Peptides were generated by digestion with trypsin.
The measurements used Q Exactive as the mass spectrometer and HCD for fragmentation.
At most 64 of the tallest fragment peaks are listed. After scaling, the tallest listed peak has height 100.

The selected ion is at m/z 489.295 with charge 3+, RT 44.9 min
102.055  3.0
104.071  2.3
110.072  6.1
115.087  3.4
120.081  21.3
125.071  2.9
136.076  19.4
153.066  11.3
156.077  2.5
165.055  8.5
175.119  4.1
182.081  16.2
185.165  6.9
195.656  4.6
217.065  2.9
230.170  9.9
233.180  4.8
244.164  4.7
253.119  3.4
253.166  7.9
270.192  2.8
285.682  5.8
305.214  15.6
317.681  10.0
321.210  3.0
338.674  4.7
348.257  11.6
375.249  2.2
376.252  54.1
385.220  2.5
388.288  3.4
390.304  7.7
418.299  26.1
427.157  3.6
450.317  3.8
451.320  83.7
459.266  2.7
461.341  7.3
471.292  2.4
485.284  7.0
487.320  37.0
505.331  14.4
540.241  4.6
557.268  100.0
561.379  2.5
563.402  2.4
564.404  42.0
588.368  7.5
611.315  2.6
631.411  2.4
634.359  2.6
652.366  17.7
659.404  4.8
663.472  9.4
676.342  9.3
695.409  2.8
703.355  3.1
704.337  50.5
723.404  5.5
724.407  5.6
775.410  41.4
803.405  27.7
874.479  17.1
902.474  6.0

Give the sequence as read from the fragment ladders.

Precursor m/z 489.295 at 3+ works out to 1464.863 Da neutral mass.

We read the y series from the C-terminus, starting from water plus a proton (19.018):
y1 451.320: +432.302 = K(+304.21)
y2 564.404: +113.084 = L/I
y3 663.472: +99.068 = V
MH+ exceeds the last y ion by 802.40, corresponding to residues not identified by this step

b series read N-terminus first; origin at a proton (1.007):
b2 270.192: +269.185 = a gap (could be L/I + R, in either order)
b3 385.220: +115.028 = D
b5 557.268: +172.048 = a gap (could be D + G, in either order)
b6 704.337: +147.069 = F
b7 803.405: +99.068 = V
b8 902.474: +99.069 = V
Gap from the last b ion to MH+ - H2O: 545.39 = a gap (could be K(+304.21) + L/I, in either order)

That gives <269.185>D<172.048>FVVLK[TMTpro]; these steps do not settle the rest. Mass does not tell L from I, so L stands for either.

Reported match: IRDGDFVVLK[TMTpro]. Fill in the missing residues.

269.185 = IR (calculated 269.185)
172.048 = GD (calculated 172.048)
Total: 1464.863 Da calculated, 1464.863 Da from the precursor.

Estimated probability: 0.99
Ions assigned: 120.081: imm F; 253.166: b2-NH3; 270.192: b2; 305.214: intact tag; 385.220: b3; 451.320: y1; 540.241: b5-NH3; 557.268: b5; 564.404: y2; 663.472: y3; 676.342: a6; 704.337: b6; 775.410: a7; 803.405: b7; 874.479: a8; 902.474: b8